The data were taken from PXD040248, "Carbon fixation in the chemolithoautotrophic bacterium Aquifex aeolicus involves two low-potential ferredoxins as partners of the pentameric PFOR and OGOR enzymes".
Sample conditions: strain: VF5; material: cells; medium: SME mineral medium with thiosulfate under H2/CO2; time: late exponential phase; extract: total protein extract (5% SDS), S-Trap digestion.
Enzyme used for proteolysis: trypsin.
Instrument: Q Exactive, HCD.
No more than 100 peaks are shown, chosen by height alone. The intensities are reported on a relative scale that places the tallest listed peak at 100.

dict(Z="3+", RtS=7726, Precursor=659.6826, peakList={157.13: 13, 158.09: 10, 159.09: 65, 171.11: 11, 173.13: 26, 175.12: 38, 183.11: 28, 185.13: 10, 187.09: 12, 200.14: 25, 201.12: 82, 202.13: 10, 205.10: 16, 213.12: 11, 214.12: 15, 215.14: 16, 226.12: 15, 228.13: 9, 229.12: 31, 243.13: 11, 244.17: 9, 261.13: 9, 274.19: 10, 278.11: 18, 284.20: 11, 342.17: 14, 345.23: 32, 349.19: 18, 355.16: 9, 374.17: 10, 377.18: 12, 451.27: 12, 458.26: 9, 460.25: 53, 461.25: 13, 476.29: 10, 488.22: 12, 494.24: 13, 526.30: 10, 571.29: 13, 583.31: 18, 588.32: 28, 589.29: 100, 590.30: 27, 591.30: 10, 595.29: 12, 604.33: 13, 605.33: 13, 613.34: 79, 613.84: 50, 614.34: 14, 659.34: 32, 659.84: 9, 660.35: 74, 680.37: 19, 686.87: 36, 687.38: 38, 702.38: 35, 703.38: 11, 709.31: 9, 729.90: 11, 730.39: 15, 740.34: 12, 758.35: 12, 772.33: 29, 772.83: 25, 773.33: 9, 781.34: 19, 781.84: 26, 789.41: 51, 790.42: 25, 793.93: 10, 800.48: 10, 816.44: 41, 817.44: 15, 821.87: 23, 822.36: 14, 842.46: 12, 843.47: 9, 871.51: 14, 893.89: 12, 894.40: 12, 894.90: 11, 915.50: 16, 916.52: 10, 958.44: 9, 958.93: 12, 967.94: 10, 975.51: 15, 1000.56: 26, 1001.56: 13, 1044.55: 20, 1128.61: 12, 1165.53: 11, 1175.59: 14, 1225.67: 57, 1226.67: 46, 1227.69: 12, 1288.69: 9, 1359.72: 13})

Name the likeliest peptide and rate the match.
EVYGGVFPQEALVHIYR
Probability: 90%

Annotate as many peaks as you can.
y1-NH3+ 158.09; y1+ 175.12; a2+ 201.12; a2+ isotope 202.13; GGV internal 214.12; b2+ 229.12; YGG internal 278.11; ALV internal 284.20; PQE internal 355.16; b3-H2O+ 374.17; VYGG internal 377.18; y3+ 451.27; b5-H2O+ 488.22; y4+ 588.32; y10-H2O++ 604.33; y10++ 613.34; y10++ isotope 613.84; y10++ 2nd isotope 614.34; y11++ 686.87; y11++ isotope 687.38; y6+ 800.48; y7+ 871.51; y8+ 1000.56; y8+ isotope 1001.56; y9+ 1128.61; y10+ 1225.67; y10+ isotope 1226.67
Another precursor seems to contribute: NIEHTYPYFHDGSVWSLEDAVR, charge 4, m/z 659.56; its peaks: b2+ 228.13; y2+ 274.19; y3+ 345.23; y4+ 460.25; b4+ 494.24; y5+ 589.29; b5+ 595.29; y6+ 702.38; b6+ 758.35; y7+ 789.41; b9+ 1165.53